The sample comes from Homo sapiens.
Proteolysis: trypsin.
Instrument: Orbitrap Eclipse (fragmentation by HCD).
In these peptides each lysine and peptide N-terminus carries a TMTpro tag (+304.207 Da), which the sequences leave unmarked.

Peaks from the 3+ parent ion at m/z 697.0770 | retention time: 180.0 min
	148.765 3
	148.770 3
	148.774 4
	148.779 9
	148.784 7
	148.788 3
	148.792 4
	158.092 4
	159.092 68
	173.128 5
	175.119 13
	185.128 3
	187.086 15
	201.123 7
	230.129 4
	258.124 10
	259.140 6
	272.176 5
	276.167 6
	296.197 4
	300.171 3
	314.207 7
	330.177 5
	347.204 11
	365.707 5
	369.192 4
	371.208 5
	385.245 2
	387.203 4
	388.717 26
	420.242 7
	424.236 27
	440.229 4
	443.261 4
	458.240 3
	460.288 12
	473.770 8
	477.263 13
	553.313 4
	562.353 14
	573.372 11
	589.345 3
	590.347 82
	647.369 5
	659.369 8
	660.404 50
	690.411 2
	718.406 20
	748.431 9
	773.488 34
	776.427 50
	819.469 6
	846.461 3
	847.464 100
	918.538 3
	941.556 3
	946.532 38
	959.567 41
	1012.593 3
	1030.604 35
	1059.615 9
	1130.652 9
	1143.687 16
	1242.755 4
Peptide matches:
* DGLWAVLAWLSILATR - high
Monoisotopic mass: 2088.2056 Da
Precursor error: +1.7 ppm
Matched intensity: 82%
Organism: Homo sapiens
Residues the ladder does not order: none
Identified fragments: 158.092 = y1-NH3, 159.092 = imm(W), 173.128 = internal-LS-CO, 175.119 = y1, 185.128 = internal-LA, 201.123 = internal-LS, 230.129 = internal-WA-CO, 258.124 = internal-WA, 259.140 = y2-NH3, 272.176 = internal-LW-CO, 276.167 = y2, 296.197 = internal-LSI-H2O, 300.171 = internal-LW, 314.207 = internal-LSI, 330.177 = y3-NH3, 347.204 = y3, 369.192 = internal-WLS-H2O, 371.208 = internal-LWA, 385.245 = internal-SILA, 387.203 = internal-WLS, 420.242 = b1, 443.261 = y4-NH3, 458.240 = internal-AWLS, 460.288 = y4, 477.263 = b2, 562.353 = a3, 573.372 = y5, 590.347 = b3, 660.404 = y6, 748.431 = a4, 773.488 = y7, 776.427 = b4, 819.469 = a5, 847.464 = b5, 918.538 = a6, 941.556 = y8-H2O, 946.532 = b6, 959.567 = y8, 1012.593 = y9-H2O, 1030.604 = y9, 1059.615 = b7, 1130.652 = b8, 1143.687 = y10, 1242.755 = y11